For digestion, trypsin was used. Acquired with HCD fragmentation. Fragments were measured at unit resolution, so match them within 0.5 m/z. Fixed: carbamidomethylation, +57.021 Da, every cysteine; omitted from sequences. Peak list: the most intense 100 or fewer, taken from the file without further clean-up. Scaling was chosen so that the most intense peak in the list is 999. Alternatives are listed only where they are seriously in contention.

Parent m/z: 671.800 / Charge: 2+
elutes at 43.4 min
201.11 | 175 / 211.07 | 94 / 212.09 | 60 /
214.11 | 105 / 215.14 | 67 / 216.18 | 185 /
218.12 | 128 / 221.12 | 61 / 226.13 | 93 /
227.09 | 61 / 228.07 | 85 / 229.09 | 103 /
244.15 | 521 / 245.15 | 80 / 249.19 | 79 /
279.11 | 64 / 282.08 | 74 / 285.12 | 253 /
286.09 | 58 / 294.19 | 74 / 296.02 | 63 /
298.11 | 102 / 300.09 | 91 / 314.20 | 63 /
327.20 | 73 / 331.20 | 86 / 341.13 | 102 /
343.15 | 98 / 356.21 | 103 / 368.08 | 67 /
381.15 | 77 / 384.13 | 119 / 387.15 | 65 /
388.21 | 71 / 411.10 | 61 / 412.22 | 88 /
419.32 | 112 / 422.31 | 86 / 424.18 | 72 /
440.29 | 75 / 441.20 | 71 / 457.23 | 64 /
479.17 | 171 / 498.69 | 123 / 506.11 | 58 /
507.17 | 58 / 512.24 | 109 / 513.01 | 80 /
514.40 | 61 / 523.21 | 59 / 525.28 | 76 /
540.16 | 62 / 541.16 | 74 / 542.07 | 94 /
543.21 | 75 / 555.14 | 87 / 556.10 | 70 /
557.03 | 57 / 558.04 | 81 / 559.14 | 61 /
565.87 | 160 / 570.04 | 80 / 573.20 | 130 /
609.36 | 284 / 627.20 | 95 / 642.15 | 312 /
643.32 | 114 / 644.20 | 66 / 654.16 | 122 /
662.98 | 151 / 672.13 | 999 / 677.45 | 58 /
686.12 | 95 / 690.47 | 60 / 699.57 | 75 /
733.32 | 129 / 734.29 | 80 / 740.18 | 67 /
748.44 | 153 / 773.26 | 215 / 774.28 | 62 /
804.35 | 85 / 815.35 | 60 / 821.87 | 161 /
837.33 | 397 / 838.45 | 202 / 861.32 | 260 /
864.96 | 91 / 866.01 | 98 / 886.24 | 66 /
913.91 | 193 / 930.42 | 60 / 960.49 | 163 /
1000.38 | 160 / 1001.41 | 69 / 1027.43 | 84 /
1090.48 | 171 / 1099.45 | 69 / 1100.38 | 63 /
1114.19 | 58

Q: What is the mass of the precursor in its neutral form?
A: A neutral mass of 1341.585 Da follows from (m/z − 1.00728) × 2.

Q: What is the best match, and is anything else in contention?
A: GWVNIMYGCDK
Match confidence: confident, 99%
Lower-ranked matches: none

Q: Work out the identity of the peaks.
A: 479.17 (y4) | 642.15 (y5) | 773.26 (y6) | 387.15 (y6(2+)) | 1000.38 (y8) | 1099.45 (y9) | 244.15 (b2) | 343.15 (b3) | 457.23 (b4) | 226.13 (b2-H2O) | 216.18 (a2) | 662.98 (parent-H2O(2+)) | 643.32 (y5 M+1) | 774.28 (y6 M+1) | 1001.41 (y8 M+1)

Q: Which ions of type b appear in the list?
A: b2, b3 and b4.

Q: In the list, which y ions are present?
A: y4, y5, y6, y8 and y9.